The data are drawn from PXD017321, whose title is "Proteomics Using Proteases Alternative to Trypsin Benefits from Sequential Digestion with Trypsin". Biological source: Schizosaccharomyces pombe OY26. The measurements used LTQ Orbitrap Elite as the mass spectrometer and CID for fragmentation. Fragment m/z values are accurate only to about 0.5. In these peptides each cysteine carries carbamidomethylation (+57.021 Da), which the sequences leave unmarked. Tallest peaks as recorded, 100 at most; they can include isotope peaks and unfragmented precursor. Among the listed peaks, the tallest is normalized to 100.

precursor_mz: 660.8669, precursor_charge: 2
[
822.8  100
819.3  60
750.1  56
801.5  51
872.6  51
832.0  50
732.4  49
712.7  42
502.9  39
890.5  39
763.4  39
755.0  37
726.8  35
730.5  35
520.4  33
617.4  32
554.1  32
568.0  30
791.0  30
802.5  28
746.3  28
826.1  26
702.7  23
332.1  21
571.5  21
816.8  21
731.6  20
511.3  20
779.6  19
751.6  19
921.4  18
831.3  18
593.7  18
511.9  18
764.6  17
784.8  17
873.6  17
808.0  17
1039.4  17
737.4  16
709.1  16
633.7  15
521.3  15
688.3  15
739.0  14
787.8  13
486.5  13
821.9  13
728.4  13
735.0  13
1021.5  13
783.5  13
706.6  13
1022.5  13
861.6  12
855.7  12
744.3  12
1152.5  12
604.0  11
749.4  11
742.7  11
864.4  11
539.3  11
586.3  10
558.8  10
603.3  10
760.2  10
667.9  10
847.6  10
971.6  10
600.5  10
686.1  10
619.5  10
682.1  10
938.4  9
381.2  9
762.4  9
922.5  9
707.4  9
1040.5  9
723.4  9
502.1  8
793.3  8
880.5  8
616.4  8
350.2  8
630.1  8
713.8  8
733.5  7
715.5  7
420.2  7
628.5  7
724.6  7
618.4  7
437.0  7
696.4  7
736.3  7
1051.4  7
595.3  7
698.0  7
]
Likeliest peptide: DSFVAALNSRLK (confidence 0.99)
Monoisotopic mass: 1319.7197 Da
Intensity explained: 19%
Cleavages seen: 5 of 11
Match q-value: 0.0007
Protein: Vacuolar transporter chaperone complex subunit 4 (vtc4, P78810)
Species: Schizosaccharomyces pombe
Ion assignments:
m/z 617.4: y5
m/z 730.5: y6
m/z 801.5: y7
m/z 872.6: y8
m/z 437.0: y8++
m/z 971.6: y9
m/z 486.5: y9++
m/z 350.2: b3
m/z 520.4: b5
m/z 783.5: y7-H2O
m/z 332.1: b3-H2O
m/z 521.3: b5 isotope
m/z 618.4: y5 isotope
m/z 731.6: y6 isotope
m/z 802.5: y7 isotope
m/z 873.6: y8 isotope